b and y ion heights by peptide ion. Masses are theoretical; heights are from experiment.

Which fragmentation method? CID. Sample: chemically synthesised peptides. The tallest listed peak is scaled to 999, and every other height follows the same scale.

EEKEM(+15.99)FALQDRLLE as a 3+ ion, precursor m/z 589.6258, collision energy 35
259.092 = 11 "b2"
261.145 = 130 "y2"
374.229 = 11 "y3"
387.187 = 65 "b3"
405.671 = 11 "b6++"
441.189 = 54 "b7++"
443.753 = 65 "y7++"
479.272 = 22 "y8++"
497.731 = 119 "b8++"
516.230 = 33 "b4"
530.330 = 43 "y4"
552.806 = 87 "y9++"
561.760 = 98 "b9++"
619.274 = 33 "b10++"
626.324 = 11 "y10++"
645.357 = 206 "y5"
663.265 = 11 "b5"
697.324 = 54 "b11++"
753.867 = 391 "b12++"
754.893 = 130 "y12++"
773.415 = 250 "y6"
810.334 = 999 "b6"
819.414 = 22 "y13++"
881.371 = 33 "b7"
886.499 = 119 "y7"
994.455 = 22 "b8"

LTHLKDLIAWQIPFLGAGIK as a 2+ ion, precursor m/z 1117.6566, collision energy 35
352.198 = 70 "b3"
388.255 = 20 "y4"
445.277 = 80 "y5"
465.282 = 120 "b4"
558.361 = 70 "y6"
593.377 = 50 "b5"
705.429 = 30 "y7"
708.404 = 60 "b6"
802.482 = 999 "y8"
821.488 = 240 "b7"
885.519 = 30 "y16++"
895.522 = 10 "b15++"
915.566 = 350 "y9"
924.033 = 20 "b16++"
934.572 = 589 "b8"
942.061 = 60 "y17++"
959.551 = 40 "b17++"
988.062 = 80 "b18++"
1005.609 = 519 "b9"
1010.591 = 210 "y18++"
1043.625 = 350 "y10"
1044.604 = 370 "b19++"
1061.115 = 20 "y19++"
1191.688 = 350 "b10"
1229.704 = 589 "y11"
1300.741 = 799 "y12"
1319.747 = 260 "b11"
1413.825 = 300 "y13"
1432.831 = 639 "b12"
1526.909 = 150 "y14"
1529.884 = 20 "b13"
1641.936 = 200 "y15"
1676.952 = 30 "b14"
1770.031 = 90 "y16"
1790.036 = 70 "b15"
1847.058 = 20 "b16"
1883.115 = 30 "y17"
1918.095 = 20 "b17"

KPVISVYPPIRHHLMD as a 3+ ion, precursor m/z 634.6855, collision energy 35
226.155 = 20 "b2"
265.085 = 90 "y2"
325.223 = 30 "b3"
378.169 = 30 "y3"
438.307 = 50 "b4"
442.766 = 40 "b8++"
461.240 = 10 "y7++"
515.228 = 80 "y4"
525.340 = 40 "b5"
547.834 = 30 "b10++"
558.293 = 519 "y9++"
624.408 = 110 "b6"
625.885 = 500 "b11++"
639.824 = 50 "y10++"
652.287 = 20 "y5"
689.358 = 60 "y11++"
694.414 = 270 "b12++"
732.874 = 360 "y12++"
762.944 = 679 "b13++"
787.471 = 180 "b7"
789.417 = 529 "y13++"
808.388 = 50 "y6"
819.486 = 809 "b14++"
838.951 = 340 "y14++"
884.524 = 50 "b8"
885.006 = 60 "b15++"
887.477 = 999 "y15++"
921.472 = 20 "y7"
1018.525 = 120 "y8"
1115.578 = 120 "y9"
1278.641 = 20 "y10"

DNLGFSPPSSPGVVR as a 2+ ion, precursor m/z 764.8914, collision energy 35
230.077 = 10 "b2"
274.187 = 20 "y2"
343.161 = 20 "b3"
400.183 = 20 "b4"
448.253 = 50 "y9++"
527.330 = 130 "y5"
547.251 = 140 "b5"
614.362 = 40 "y6"
634.283 = 230 "b6"
650.356 = 130 "y13++"
701.394 = 20 "y7"
707.378 = 30 "y14++"
731.336 = 20 "b7"
798.447 = 50 "y8"
895.500 = 999 "y9"
915.421 = 20 "b9"
982.532 = 519 "y10"
1002.453 = 60 "b10"
1129.600 = 70 "y11"
1186.621 = 100 "y12"
1255.595 = 30 "b13"
1354.664 = 20 "b14"

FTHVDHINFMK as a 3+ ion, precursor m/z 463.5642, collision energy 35
147.113 = 20 "y1"
249.123 = 100 "b2"
278.153 = 20 "y2"
326.678 = 20 "y5++"
369.172 = 130 "b6++"
386.182 = 40 "b3"
395.207 = 110 "y6++"
425.222 = 60 "y3"
452.721 = 80 "y7++"
482.735 = 50 "b8++"
485.251 = 20 "b4"
502.255 = 170 "y8++"
539.265 = 160 "y4"
556.270 = 210 "b9++"
570.785 = 999 "y9++"
600.278 = 30 "b5"
621.308 = 320 "y10++"
652.349 = 100 "y5"
737.337 = 60 "b6"
789.408 = 20 "y6"
904.435 = 40 "y7"
1003.503 = 10 "y8"